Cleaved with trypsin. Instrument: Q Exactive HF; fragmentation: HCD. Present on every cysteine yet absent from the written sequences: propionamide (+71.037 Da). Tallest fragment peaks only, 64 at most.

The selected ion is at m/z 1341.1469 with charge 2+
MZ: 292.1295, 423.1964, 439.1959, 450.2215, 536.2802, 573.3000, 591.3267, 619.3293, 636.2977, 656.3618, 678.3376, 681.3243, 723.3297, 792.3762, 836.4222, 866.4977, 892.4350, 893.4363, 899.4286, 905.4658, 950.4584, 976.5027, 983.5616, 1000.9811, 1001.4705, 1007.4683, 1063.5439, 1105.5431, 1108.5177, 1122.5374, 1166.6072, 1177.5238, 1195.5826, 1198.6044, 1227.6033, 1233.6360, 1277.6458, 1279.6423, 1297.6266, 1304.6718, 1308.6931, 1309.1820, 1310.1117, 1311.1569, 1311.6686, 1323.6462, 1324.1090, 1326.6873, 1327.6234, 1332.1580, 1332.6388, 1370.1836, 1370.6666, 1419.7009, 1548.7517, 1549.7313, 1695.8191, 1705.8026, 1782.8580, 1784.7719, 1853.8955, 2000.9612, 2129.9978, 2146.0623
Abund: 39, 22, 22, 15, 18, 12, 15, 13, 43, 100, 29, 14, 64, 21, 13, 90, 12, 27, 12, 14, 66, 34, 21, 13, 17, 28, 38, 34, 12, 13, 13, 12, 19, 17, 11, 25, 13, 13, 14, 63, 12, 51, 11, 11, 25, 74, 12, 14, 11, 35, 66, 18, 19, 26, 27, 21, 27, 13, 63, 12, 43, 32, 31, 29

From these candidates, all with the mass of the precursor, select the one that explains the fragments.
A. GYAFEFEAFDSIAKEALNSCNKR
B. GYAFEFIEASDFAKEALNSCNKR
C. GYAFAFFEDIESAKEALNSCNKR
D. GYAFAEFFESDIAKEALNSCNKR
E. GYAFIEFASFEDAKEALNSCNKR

GYAFIEFASFEDAKEALNSCNKR, labeled E.

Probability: 99%
Peak assignments: 1332.6388 -> prec-NH3²⁺, 1304.6718 -> y(11), 1782.8580 -> y(15), 1853.8955 -> y(16), 292.1295 -> b(3), 1332.1580 -> prec-H2O²⁺, 1105.5431 -> y(9), 976.5027 -> y(8), 2000.9612 -> y(17), 2129.9978 -> y(18), 678.3376 -> y(5), 1548.7517 -> y(13), 1695.8191 -> y(14), 1419.7009 -> y(12), 1233.6360 -> y(10), 439.1959 -> b(4), 792.3762 -> y(6), 1195.5826 -> y(20)²⁺, 905.4658 -> y(7), 681.3243 -> b(6), 1000.9811 -> y(17)²⁺, 1705.8026 -> b(15), 899.4286 -> b(8)